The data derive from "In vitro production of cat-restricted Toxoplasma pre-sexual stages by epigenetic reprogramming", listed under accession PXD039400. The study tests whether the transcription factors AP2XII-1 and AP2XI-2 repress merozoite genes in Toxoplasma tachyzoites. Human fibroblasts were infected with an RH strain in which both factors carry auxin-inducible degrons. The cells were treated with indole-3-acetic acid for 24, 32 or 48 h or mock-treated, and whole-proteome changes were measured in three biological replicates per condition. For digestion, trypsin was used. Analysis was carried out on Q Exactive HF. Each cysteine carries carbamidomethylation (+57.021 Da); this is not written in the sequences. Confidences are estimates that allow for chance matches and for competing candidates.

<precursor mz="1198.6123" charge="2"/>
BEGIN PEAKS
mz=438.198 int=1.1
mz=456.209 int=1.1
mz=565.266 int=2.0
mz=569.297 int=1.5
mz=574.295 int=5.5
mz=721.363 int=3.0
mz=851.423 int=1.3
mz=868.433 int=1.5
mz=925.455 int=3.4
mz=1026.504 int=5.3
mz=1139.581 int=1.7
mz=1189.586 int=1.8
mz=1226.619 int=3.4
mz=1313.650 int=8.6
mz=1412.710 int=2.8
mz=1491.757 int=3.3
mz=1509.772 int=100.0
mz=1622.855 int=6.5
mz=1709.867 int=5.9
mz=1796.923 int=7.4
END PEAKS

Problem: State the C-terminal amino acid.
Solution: Arginine, R.

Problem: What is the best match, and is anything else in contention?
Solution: QTAPTTSSIPVSSLTGFFPGASSR
Confidence: 99%

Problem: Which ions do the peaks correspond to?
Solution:
y6	574.30
y7	721.36
y8	868.43
y9	925.46
y10	1026.50
y11	1139.58
y12	1226.62
y13	1313.65
y14	1412.71
y15-H2O	1491.76
y15	1509.77
y16	1622.86
y18	1796.92